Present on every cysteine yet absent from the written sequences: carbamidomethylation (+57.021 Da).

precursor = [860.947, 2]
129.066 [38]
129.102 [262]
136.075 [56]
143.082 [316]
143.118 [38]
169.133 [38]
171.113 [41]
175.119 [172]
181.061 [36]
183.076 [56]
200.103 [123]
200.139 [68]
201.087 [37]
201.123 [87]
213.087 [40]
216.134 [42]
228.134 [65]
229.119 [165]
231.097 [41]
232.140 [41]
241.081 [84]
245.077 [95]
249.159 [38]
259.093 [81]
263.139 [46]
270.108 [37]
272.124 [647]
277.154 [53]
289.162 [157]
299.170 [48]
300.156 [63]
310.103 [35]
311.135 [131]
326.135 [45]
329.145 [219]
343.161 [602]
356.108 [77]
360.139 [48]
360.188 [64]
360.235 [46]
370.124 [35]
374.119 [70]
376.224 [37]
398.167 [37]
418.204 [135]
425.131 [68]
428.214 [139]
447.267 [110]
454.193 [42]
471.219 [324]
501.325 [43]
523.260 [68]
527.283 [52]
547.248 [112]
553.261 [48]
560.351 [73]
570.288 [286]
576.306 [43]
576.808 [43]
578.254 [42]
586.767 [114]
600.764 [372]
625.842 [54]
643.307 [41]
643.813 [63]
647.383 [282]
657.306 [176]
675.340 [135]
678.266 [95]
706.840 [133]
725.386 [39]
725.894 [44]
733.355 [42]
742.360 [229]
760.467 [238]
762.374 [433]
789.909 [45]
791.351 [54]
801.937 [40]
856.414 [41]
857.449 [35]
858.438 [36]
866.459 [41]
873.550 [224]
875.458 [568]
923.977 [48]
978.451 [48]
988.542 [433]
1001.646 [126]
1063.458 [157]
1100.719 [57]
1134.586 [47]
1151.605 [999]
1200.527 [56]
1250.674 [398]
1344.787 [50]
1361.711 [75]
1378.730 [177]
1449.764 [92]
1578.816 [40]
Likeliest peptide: (carb)-VEAQVYILSKEEGGR [secure]
Modifications: carbamylation on the N-terminus
Elemental formula: C74H121N21O26
Backbone bonds with an ion: 14 of 14
Annotated peaks: Imm-Y (136.075) | b1 (143.082) | y1 (175.119) | int. EA-H2O (183.076) | int. AQ (200.103) | int. QV-CO (200.139) | int. EA (201.087) | int. LS (201.123) | int. SK (216.134) | int. QV (228.134) | int. EE-CO (231.097) | y2 (232.140) | int. EE-H2O (241.081) | int. YI-CO (249.159) | int. EE (259.093) | int. VY (263.139) | b2 (272.124) | int. YI (277.154) | y3 (289.162) | int. AQV (299.170) | int. EAQ-H2O (311.135) | int. EAQ (329.145) | b3 (343.161) | int. VYI (376.224) | y4 (418.204) | int. EAQV (428.214) | b4-NH3 (454.193) | b4 (471.219) | y5 (547.248) | b5-NH3 (553.261) | b5 (570.288) | y10(2+) (576.306) | y10(2+) 13C (576.808) | y11(2+) (625.842) | y6 (675.340) | y13(2+) (725.386) | y13(2+) 13C (725.894) | b6 (733.355) | y7 (762.374) | y14(2+) (789.909) | y8-H2O (857.449) | y8-NH3 (858.438) | y8 (875.458) | y9 (988.542) | y10-NH3 (1134.586) | y10 (1151.605) | y11 (1250.674) | y12-NH3 (1361.711) | y12 (1378.730) | y13 (1449.764) | y14 (1578.816)

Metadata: Species sampled: Homo sapiens. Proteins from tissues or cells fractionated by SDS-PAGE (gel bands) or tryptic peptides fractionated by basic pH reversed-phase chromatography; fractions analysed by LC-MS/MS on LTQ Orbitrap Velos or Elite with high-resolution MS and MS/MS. Recorded for this sample: clinical group: histologically normal; time: fetal; material: ovary; extract: basic reversed-phase peptide fractionation; method: basic reversed-phase fractionation, LTQ Orbitrap Elite; fraction: 06. The enzyme used for digestion was trypsin. Method used for fragmentation: HCD.